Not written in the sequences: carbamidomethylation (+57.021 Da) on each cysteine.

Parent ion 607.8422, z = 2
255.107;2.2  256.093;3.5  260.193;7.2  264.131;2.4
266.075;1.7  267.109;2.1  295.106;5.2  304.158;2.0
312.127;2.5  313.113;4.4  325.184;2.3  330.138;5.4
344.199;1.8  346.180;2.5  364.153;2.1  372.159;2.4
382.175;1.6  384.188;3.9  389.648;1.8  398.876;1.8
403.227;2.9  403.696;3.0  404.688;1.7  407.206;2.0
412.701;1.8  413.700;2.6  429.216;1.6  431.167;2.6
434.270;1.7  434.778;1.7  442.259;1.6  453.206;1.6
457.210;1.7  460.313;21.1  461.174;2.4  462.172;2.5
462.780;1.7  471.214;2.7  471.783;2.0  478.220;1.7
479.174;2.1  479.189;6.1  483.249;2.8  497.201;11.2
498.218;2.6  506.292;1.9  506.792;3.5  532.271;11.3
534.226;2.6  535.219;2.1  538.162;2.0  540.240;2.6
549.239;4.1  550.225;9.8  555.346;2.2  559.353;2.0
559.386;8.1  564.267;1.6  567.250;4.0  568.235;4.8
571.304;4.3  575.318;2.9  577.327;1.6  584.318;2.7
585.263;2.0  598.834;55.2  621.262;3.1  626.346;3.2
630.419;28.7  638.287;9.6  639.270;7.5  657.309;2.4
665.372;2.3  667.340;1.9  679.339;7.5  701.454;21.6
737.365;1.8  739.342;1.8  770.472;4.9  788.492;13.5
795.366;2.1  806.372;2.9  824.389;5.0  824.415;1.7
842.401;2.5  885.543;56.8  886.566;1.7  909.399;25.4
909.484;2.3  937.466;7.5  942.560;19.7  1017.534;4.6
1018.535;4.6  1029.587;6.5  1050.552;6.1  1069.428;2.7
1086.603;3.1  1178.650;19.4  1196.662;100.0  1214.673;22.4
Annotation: 260.193 is y2; 460.313 is y4; 559.386 is y5; 630.419 is y6; 701.454 is y7; 788.492 is y8; 885.543 is y9; 942.560 is y10; 471.783 is y10 2+; 1029.587 is y11; 1086.603 is y12; 330.138 is b4; 585.263 is b7; 842.401 is b10; 770.472 is y8-H2O; 434.270 is y9-H2O 2+; 462.780 is y10-H2O 2+; 506.292 is y11-H2O 2+; 506.792 is y11-NH3 2+; 255.107 is b3-H2O; 256.093 is b3-NH3; 312.127 is b4-H2O; 313.113 is b4-NH3; 497.201 is b6-NH3; 567.250 is b7-H2O; 568.235 is b7-NH3; 638.287 is b8-H2O; 639.270 is b8-NH3; 737.365 is b9-H2O; 824.389 is b10-H2O; 937.466 is b11-H2O; 1050.552 is b12-H2O; 598.834 is precursor-H2O 2+; 1214.673 is precursor
Suggested sequence: QGSGPSAAVSIIK
Posterior probability: 99%
Lower-ranked matches: none in contention
Molecular formula: C52H91N15O18; Monoisotopic mass: 1213.6667 Da; Mass error: +2.6 ppm; Organism: Caulobacter vibrioides; Precursor neutral mass: 1213.670 Da; Order not shown by the fragments: I12-K13
Looks chimeric with: FCDDFEVER/2 at m/z 608.75, with 403.227 is y3; 532.271 is y4; 538.162 is b4; 679.339 is y5; 909.399 is y7; 1069.428 is y8

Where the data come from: Species sampled: Caulobacter vibrioides NA1000. Conditions of this sample: strain: NA1000; material: whole cells. Protease for the digest: trypsin. MS/MS acquired on timsTOF Pro.